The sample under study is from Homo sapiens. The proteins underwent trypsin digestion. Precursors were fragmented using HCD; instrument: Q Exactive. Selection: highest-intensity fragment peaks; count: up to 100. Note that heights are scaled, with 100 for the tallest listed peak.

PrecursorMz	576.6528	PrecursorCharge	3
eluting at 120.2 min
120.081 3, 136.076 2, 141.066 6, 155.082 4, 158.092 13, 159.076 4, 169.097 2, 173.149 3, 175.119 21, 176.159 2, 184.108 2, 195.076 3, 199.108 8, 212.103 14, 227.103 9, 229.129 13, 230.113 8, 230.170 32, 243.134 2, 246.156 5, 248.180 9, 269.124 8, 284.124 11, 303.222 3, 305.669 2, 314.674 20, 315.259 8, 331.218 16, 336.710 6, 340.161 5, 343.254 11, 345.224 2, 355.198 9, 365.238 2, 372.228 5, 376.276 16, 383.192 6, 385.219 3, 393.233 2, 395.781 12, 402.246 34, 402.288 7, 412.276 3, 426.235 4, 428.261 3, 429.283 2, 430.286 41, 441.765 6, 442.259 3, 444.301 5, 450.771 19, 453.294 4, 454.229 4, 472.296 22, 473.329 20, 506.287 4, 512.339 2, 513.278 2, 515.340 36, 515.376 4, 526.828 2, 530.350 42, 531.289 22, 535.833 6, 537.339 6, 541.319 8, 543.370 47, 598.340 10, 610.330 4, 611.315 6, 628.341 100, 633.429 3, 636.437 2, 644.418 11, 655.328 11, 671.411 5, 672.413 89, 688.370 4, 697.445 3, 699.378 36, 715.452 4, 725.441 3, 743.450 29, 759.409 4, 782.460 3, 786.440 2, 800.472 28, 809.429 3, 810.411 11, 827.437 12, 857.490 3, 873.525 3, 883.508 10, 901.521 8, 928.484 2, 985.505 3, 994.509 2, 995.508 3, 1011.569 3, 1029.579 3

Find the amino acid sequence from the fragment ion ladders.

The precursor ion at m/z 576.6528 carries charge 3+, so its neutral mass is 1726.937 Da.

The y series goes from the C-terminus, and its starting value is water plus a proton (19.018):
y1 175.119: +156.101 = R
y2 246.156: +71.037 = A
y3 345.224: +99.068 = V
y4 402.246: +57.022 = G
y5 531.289: +129.043 = E
y6 628.341: +97.052 = P
y7 699.378: +71.037 = A
y8 827.437: +128.059 = Q
y9 928.484: +101.047 = T
y10 985.505: +57.021 = G
What is left from the last y ion to MH+: 742.44 = residues not identified by this step

b series, reading in from the N-terminus, initial value a proton (1.007):
b1 331.218: +330.211 = T with the terminal +229.16
b2 430.286: +99.068 = V
b3 543.370: +113.084 = L/I
b4 672.413: +129.043 = E
b5 743.450: +71.037 = A
b6 800.472: +57.022 = G
b7 901.521: +101.049 = T
b8 1029.579: +128.058 = Q

The match is (tmt)-TVLEAGTQAPEGVAR (calculated mass 1726.942 Da). The mass differences alone cannot distinguish L from I.

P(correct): 0.99
Identified fragments: y6 at 628.341; b4 at 672.413; b3 at 543.370; b2 at 430.286; y7 at 699.378; y4 at 402.246; intact tag at 230.170; b5 at 743.450; b6 at 800.472; y5 at 531.289; y1 at 175.119; y6^2 at 314.674; b1 at 331.218; internal-TQ-H2O at 212.103; y2-NH3 at 229.129; y1-NH3 at 158.092; y8 at 827.437; internal-PEG at 284.124; y8-NH3 at 810.411; a4 at 644.418; b7-H2O at 883.508; internal-PE at 227.103; internal-PE-CO at 199.108; internal-TQ at 230.113; b7 at 901.521; a2 at 402.288; y6-NH3 at 611.315; internal-GT-H2O at 141.066; internal-PEGV at 383.192; y2 at 246.156; a3 at 515.376; internal-PEGVA at 454.229; a5 at 715.452; internal-GT at 159.076; y6-H2O at 610.330; b5-H2O at 725.441; a7 at 873.525; y4-NH3 at 385.219; b2-H2O at 412.276; b8 at 1029.579; b6-H2O at 782.460; a1 at 303.222; y8-H2O at 809.429; b8-H2O at 1011.569; y10 at 985.505; y5-H2O at 513.278; internal-AP at 169.097; y9 at 928.484; internal-LE at 243.134; y3 at 345.224; y6-H2O^2 at 305.669